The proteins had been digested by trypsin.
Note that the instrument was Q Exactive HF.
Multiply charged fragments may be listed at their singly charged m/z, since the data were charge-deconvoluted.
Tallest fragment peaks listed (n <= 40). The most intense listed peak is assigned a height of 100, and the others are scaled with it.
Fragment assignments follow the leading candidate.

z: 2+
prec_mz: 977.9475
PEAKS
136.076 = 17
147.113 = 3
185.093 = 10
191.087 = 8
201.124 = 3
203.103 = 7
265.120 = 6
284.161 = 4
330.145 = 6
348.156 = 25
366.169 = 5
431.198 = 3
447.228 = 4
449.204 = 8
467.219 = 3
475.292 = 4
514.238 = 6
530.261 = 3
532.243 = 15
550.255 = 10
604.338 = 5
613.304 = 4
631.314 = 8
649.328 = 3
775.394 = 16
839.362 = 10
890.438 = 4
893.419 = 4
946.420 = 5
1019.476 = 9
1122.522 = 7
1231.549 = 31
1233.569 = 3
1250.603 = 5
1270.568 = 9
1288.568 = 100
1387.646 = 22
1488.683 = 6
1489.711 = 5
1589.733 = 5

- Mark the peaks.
  1288.568 = y(12); 1231.549 = y(11); 348.156 = b(3)-H2O; 1387.646 = y(13); 136.076 = imm Y; 775.394 = y(7); 185.093 = b(2)-H2O; 550.255 = b(5)-H2O; 1270.568 = y(12)-H2O; 1019.476 = y(9); 449.204 = b(4)-H2O; 203.103 = b(2); 1488.683 = y(14); 265.120 = int TY; 1589.733 = y(15); 604.338 = y(5); 366.169 = b(3); 475.292 = y(4); 890.438 = y(8); 147.113 = y(1); 467.219 = b(4); 649.328 = b(6)-H2O; 201.124 = int TV

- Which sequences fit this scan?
  1) TTYTTVGPDEDGNEQTVK | 0.99

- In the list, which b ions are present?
  b2, b3 and b4.

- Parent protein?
  Uncharacterized protein (SRIMR7_31025, A0ABY3Z9M2), residues 272 to 289.